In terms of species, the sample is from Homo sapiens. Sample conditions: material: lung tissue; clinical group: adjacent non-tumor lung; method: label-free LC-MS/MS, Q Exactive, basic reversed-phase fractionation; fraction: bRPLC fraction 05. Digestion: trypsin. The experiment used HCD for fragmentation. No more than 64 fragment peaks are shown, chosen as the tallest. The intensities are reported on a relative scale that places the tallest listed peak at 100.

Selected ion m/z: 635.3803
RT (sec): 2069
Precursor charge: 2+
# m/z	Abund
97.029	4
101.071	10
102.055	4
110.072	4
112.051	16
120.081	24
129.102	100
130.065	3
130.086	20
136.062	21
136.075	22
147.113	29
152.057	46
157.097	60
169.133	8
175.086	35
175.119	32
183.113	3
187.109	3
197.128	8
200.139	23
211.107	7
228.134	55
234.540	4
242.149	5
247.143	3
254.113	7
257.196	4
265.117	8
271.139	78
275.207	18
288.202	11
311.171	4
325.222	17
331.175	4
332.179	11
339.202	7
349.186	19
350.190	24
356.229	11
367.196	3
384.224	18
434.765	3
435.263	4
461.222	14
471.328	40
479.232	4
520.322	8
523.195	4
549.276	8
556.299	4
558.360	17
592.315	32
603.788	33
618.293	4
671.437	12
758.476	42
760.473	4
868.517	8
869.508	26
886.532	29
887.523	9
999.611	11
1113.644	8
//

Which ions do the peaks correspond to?
a1 at 129.102, b2 at 271.139, b1 at 157.097, int. NI at 228.134, y7 at 758.476, y4 at 471.328, y1 at 147.113, y8 at 886.532, y8-NH3 at 869.508, int. NI-CO at 200.139, y1-NH3 at 130.086, b3 at 384.224, y2 at 275.207, int. PVK at 325.222, y5 at 558.360, y6 at 671.437, a3 at 356.229, y9 at 999.611, Q immonium at 101.071, y8-H2O at 868.517, int. PV at 197.128, int. PV-CO at 169.133, b2-NH3 at 254.113, int. IQ at 242.149, y2-H2O at 257.196, b3-NH3 at 367.196, y8-H2O++ at 434.765

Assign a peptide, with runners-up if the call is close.
[Carbamyl]-LNIQSLSPVKK (99%)

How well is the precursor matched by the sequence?
We calculate m/z 635.3799, so the error is +0.6 ppm.

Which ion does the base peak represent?
m/z 129.102: a1, the first residue (L), charge 1+, minus CO.